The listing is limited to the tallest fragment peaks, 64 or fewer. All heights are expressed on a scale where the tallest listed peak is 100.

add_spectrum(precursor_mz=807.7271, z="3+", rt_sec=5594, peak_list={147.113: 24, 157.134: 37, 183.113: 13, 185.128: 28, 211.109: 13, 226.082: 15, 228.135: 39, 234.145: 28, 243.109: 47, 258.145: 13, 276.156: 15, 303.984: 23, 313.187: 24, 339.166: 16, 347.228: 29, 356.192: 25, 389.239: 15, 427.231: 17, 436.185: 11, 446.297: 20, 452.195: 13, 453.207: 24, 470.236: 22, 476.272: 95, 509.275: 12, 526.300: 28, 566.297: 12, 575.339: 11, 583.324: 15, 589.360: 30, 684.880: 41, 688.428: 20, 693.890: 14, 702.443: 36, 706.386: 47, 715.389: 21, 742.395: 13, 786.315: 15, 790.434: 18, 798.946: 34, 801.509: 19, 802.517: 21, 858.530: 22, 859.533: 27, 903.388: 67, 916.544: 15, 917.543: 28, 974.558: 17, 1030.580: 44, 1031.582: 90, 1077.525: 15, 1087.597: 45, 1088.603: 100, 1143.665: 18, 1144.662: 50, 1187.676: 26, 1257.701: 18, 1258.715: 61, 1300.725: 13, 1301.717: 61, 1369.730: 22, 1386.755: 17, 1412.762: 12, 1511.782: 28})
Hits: no peptide assigned
Observed mass: 2420.159 Da

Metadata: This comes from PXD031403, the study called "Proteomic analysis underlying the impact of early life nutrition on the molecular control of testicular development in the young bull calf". This sample is of Bos taurus origin. Sample conditions: material: testes parenchyma. Digest: trypsin. Instrument used: Q Exactive. Fragmentation used: HCD.